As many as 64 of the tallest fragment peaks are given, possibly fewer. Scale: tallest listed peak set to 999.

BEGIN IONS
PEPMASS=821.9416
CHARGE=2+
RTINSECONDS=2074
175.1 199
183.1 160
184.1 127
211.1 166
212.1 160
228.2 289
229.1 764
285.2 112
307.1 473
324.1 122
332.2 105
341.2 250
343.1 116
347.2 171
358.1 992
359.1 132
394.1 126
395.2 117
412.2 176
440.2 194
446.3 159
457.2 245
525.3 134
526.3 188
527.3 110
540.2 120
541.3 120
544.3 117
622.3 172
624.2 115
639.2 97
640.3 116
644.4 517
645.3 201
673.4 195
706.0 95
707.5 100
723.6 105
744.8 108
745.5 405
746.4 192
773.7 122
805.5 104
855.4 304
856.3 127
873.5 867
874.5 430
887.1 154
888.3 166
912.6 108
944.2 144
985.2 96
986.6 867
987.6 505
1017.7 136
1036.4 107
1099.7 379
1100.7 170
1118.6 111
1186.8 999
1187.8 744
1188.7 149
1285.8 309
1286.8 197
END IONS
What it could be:
- NNEVSLLQTPTVATR (0.99)
Molecular formula: C69H119N21O25; Matched intensity: 67%; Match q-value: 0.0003; Protein's organism: Ruminiclostridium cellulolyticum; Neutral mass: 1641.869 Da; Order not shown by the fragments: P10-T11, A13-T14
Identified fragments: 175.1 -> y1 | 211.1 -> b2-H2O | 229.1 -> b2 | 341.2 -> b3-NH3 | 347.2 -> y3 | 358.1 -> b3 | 359.1 -> b3 isotope | 440.2 -> b4-NH3 | 446.3 -> y4 | 457.2 -> b4 | 526.3 -> b5-H2O | 544.3 -> b5 | 639.2 -> b6-H2O | 640.3 -> b6-NH3 | 644.4 -> y6 | 645.3 -> y6 isotope | 745.5 -> y7 | 746.4 -> y7 isotope | 873.5 -> y8 | 874.5 -> y8 isotope | 986.6 -> y9 | 987.6 -> y9 isotope | 1099.7 -> y10 | 1100.7 -> y10 isotope | 1186.8 -> y11 | 1187.8 -> y11 isotope | 1285.8 -> y12 | 1286.8 -> y12 isotope

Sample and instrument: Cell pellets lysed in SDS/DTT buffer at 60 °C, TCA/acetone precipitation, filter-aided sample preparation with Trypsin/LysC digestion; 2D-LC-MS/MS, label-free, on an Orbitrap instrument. Conditions of this sample: organism: Ruminiclostridium cellulolyticum + Desulfovibrio vulgaris + Methanospirillum hungatei + Methanosaeta concilii; strain: H10 + Hildenborough + JF-1 + GP6; material: cells (quad-culture cell pellet); medium: modified VM medium with 10 g/L cellulose. The protein sample was treated with trypsin for digestion. Acquisition details: instrument LTQ Orbitrap Elite, fragmentation HCD. Expect fragment mass errors of up to 0.5 m/z.